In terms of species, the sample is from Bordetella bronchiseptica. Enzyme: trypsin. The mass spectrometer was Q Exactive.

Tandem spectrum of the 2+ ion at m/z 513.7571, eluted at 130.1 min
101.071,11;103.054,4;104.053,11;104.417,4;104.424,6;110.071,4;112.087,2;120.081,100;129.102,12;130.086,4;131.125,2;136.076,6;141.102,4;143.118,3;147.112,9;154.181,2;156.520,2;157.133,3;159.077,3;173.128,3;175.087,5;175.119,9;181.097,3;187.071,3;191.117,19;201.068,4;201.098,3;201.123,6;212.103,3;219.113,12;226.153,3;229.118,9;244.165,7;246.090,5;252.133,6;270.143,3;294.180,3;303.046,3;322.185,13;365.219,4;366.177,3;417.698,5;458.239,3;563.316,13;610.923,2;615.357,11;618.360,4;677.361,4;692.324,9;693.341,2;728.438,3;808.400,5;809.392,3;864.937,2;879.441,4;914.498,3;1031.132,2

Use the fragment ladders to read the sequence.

Taking the precursor at m/z 513.7571 with its charge of 2+, we get a neutral mass of 1025.500 Da.

Take water plus a proton (19.018) as the start and read the y series from the C-terminus:
y1 147.112: +128.094 = K
y2 294.180: +147.068 = F
y3 365.219: +71.039 = A
y5 563.316: +198.097 = perhaps P + T (order unknown)
y6 677.361: +114.045 = N
y7 808.400: +131.039 = M
y8 879.441: +71.041 = A
Gap from the last y ion to MH+: 147.07 = F

Partial sequence: FAMN{198.097}AFK.

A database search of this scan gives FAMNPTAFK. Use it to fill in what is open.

PT accounts for the 198.097 gap (calc. 198.100).
Calculated mass 1025.500 Da; observed 1025.500 Da.

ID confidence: 99%
Peak identities:
immonium M	104.053
immonium F	120.081
y1-18	129.102
y1-17	130.086
y1	147.112
a2	191.117
int NP	212.103
b2	219.113
int MN	246.090
int PTA-18	252.133
int PTA	270.143
y2	294.180
y3	365.219
y5	563.316
y6	677.361
y7	808.400
y8	879.441